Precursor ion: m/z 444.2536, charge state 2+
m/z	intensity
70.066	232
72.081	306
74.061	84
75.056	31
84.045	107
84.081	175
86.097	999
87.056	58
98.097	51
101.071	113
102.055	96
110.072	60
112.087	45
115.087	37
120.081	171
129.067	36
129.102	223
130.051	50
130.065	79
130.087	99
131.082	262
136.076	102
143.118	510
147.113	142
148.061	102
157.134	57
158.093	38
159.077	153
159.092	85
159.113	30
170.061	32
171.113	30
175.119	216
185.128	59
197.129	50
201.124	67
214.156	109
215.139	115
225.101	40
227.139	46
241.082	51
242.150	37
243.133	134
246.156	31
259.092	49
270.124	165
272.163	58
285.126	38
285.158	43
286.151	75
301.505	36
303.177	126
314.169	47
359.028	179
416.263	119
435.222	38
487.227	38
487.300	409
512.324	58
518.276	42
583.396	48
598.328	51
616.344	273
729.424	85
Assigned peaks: {"175.119": "y(1)", "246.156": "y(2)", "303.177": "y(3)", "416.263": "y(4)", "487.300": "y(5)", "616.344": "y(6)", "729.424": "y(7)", "159.077": "b(2)", "272.163": "b(3)", "158.093": "y(1)-NH3", "286.151": "y(3)-NH3", "598.328": "y(6)-H2O", "131.082": "a(2)", "242.150": "internal ALG", "314.169": "internal ALE", "84.045": "Imm-E-H2O", "86.097": "Imm-L/I", "102.055": "Imm-E", "112.087": "Imm-R-NH3"}
Suggested sequence: SALEALGAR
ID confidence: high
Formula: C37H66N12O13 | Intensity explained: 43% | Precursor neutral mass: 886.493 Da | Residues the ladder does not order: S1-A2

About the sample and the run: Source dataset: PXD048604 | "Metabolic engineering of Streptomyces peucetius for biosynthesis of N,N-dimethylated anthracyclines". Taxon: Streptomyces peucetius subsp. caesius. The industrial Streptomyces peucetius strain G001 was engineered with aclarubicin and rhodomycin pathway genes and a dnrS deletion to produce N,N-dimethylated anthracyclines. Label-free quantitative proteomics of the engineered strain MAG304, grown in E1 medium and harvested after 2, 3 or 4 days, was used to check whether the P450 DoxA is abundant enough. Digestion: trypsin. The fragmentation method was HCD, and the measurements were made on Q Exactive HF.